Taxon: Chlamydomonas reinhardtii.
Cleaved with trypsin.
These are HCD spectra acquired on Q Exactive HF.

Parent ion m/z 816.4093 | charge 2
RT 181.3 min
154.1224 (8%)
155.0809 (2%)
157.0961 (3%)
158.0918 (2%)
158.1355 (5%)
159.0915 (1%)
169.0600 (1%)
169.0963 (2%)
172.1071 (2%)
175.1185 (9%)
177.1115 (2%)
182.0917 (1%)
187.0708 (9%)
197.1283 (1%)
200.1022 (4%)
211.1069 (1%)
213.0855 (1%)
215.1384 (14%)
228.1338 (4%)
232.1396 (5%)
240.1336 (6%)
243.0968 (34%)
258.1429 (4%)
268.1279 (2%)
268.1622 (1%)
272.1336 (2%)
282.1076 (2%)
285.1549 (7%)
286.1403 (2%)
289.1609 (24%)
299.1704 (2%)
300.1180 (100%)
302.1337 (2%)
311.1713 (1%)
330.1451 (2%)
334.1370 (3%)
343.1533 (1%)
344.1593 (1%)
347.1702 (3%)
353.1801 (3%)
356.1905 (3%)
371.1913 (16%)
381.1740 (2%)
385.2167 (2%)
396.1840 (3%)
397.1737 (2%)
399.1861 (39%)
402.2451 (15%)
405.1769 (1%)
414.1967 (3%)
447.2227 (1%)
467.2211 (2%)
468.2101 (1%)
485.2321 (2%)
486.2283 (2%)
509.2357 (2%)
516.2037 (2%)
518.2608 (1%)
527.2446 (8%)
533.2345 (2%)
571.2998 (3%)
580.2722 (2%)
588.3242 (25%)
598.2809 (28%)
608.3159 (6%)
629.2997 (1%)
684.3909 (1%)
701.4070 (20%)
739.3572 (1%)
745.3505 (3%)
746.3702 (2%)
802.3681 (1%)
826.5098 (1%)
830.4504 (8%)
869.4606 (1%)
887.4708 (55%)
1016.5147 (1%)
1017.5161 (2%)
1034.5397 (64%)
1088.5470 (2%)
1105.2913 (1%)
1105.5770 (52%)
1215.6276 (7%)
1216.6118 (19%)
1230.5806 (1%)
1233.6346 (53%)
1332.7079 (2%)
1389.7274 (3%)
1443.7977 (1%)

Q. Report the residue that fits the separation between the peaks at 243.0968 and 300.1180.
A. Subtraction gives 57.0212, which matches the residue mass of glycine (G) (57.0215).

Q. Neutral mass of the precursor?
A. Neutral mass: 1630.804 Da; formula: (m/z − 1.00728) × 2.

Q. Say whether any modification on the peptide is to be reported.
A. Yes. To report: acetylation on the N-terminus.

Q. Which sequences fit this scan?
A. [+42.0106]-AEGVQAFGEIWLGGR [0.99]

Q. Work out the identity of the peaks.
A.
mz,ion
175.1185,y1
232.1396,y2
289.1609,y3
402.2451,y4
588.3242,y5
701.4070,y6
830.4504,y7
887.4708,y8
1034.5397,y9
1105.5770,y10
1233.6346,y11
1332.7079,y12
1389.7274,y13
243.0968,b2
300.1180,b3
399.1861,b4
527.2446,b5
598.2809,b6
745.3505,b7
802.3681,b8
1230.5806,b11
158.0918,y1-NH3
272.1336,y3-NH3
385.2167,y4-NH3
571.2998,y5-NH3
869.4606,y8-H2O
1017.5161,y9-NH3
1088.5470,y10-NH3
1215.6276,y11-H2O
1216.6118,y11-NH3
608.3159,y11-H2O^2
282.1076,b3-H2O
381.1740,b4-H2O
509.2357,b5-H2O
580.2722,b6-H2O
371.1913,a4
157.0961,int GV
169.0600,int EG-H2O
172.1071,int QA-CO
187.0708,int EG
200.1022,int QA
228.1338,int VQ
268.1279,int EGV-H2O
285.1549,int GVQ
286.1403,int EGV
299.1704,int VQA
334.1370,int FGE
347.1702,int QAF
356.1905,int GVQA
405.1769,int AFGE
414.1967,int EGVQ
447.2227,int FGEI
159.0915,imm W

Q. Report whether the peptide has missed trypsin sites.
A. It has none.

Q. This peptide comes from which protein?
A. FACT complex subunit SSRP1 (CHLRE_01g029450v5, A0A2K3E6M5), residues 2 to 16.